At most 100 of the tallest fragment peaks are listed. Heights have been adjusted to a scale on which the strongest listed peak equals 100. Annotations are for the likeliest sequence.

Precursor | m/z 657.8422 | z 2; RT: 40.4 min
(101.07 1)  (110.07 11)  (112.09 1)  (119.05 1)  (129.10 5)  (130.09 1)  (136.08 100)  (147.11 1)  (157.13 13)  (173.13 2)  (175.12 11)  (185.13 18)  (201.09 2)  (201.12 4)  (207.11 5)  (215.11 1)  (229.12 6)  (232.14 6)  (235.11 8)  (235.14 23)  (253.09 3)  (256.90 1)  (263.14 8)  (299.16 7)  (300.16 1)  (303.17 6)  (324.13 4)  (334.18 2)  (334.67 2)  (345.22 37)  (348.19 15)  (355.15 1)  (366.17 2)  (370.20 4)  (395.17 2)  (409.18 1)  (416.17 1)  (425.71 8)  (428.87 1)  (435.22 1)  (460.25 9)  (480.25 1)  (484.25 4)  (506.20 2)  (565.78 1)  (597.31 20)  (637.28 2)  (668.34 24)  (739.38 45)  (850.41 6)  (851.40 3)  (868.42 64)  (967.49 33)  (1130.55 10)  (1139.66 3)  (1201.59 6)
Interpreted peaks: 175.12 -> y1, 232.14 -> y2, 345.22 -> y3, 460.25 -> y4, 597.31 -> y5, 668.34 -> y6, 334.67 -> y6++, 739.38 -> y7, 370.20 -> y7++, 868.42 -> y8, 967.49 -> y9, 484.25 -> y9++, 1130.55 -> y10, 565.78 -> y10++, 1201.59 -> y11, 185.13 -> b2, 348.19 -> b3, 215.11 -> y2-NH3, 850.41 -> y8-H2O, 851.40 -> y8-NH3, 425.71 -> y8-H2O++, 157.13 -> a2, 201.09 -> internal-EA, 201.12 -> internal-VE-CO, 207.11 -> internal-AY-CO, 229.12 -> internal-VE, 235.11 -> internal-AY, 235.14 -> internal-YV-CO, 253.09 -> internal-HD, 263.14 -> internal-YV, 300.16 -> internal-VEA, 324.13 -> internal-AHD, 334.18 -> internal-AYV, 395.17 -> internal-AAHD, 110.07 -> imm(H), 112.09 -> imm(R-NH3), 136.08 -> imm(Y)
ID: LAYVEAAHDIGR
Match probability: 99%
Share of listed intensity explained: 93%; Bonds covered: 11 of 11; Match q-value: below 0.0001; Order not shown by the fragments: none

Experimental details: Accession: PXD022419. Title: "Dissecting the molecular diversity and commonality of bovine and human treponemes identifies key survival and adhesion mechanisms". Recorded for this sample: material: cell pellet. The proteins had been digested by trypsin. Instrument: Q Exactive.